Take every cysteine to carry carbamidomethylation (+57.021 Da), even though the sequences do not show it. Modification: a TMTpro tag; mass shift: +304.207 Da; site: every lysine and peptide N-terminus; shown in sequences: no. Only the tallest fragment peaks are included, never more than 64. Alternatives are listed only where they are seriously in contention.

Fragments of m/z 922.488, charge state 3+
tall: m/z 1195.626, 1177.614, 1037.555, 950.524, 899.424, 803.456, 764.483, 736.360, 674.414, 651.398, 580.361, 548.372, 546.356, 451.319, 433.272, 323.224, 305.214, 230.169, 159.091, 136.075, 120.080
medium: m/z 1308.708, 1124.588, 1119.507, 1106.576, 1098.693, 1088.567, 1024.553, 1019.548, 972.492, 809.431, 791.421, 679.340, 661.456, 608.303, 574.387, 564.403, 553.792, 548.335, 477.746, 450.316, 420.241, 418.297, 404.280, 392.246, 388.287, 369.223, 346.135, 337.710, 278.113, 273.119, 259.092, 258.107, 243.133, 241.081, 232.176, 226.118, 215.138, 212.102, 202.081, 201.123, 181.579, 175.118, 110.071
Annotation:
* 451.319 = y1
* 580.361 = y2
* 651.398 = y3
* 764.483 = y4
* 433.272 = b1
* 546.356 = b2
* 674.414 = b3
* 803.456 = b4
* 950.524 = b5
* 1037.555 = b6
* 1124.588 = b7
* 1195.626 = b8
* 1308.708 = b9
* 1019.548 = b6-H2O
* 1106.576 = b7-H2O
* 1177.614 = b8-H2O
* 202.081 = NS internal
* 215.138 = IE-CO internal
* 241.081 = EE-H2O internal
* 243.133 = IE internal
* 258.107 = QE internal
* 259.092 = EE internal
* 273.119 = NSA internal
* 278.113 = YN internal
* 120.080 = imm(F)
* 136.075 = imm(Y)
* 305.214 = cleaved tag
Candidates, best first: {"QLQEFSSAIEEYNSALAEK": "99%"}
Chemical formula: C110[13C]14H195N25[15N]4O41 | Theoretical neutral mass: 2764.4416 Da | Share of listed intensity explained: 61% | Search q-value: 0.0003 | Protein: Centromere/kinetochore protein zw10 homolog (Zw10, O54692) | Organism: Mus musculus | Precursor neutral mass: 2764.442 Da

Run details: Derived from Mus musculus. Sample details: material: chondrocytes; extract: total protein (unenriched); fraction: 01. The digest was prepared with trypsin. The instrument in this experiment was Orbitrap Fusion Lumos.